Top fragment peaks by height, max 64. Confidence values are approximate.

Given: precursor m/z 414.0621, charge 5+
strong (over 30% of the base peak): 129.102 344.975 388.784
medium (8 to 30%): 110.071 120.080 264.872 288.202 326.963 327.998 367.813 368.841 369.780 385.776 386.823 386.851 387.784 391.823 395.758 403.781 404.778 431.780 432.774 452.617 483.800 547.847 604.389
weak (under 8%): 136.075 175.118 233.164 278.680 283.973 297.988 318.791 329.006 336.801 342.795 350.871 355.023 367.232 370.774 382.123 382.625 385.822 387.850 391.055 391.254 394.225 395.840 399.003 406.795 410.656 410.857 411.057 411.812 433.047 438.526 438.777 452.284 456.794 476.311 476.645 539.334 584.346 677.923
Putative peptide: DKRALKFIKKRVGTHIR 0.90
PTMs: none
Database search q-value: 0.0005
Protein match: Large ribosomal subunit protein eL36 (RPL36, Q9Y3U8)
Location: 66-82
Annotated peaks: 110.071 Imm-H, 120.080 Imm-F, 175.118 y1+, 288.202 y2+, 391.055 y16^5, 391.254 y16^5 isotope, 410.656 prec-NH3^5, 410.857 prec-NH3^5 isotope, 411.057 prec-NH3^5 2nd isotope, 452.284 y11+++, 452.617 y11+++ isotope, 483.800 y8++, 539.334 y9-NH3++, 547.847 y9++, 584.346 b5+, 604.389 y10++, 677.923 y11++

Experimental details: Taxon: Homo sapiens. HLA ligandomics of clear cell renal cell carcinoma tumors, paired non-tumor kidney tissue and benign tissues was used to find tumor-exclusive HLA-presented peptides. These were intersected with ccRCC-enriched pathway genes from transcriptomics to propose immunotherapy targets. Conditions of this sample: material: tumor tissue; clinical group: clear cell renal cell carcinoma; extract: HLA class II peptides (Tü39 and L243 immunoprecipitation). No protease was added before measurement. The measurements used LTQ Orbitrap as the mass spectrometer and HCD for fragmentation.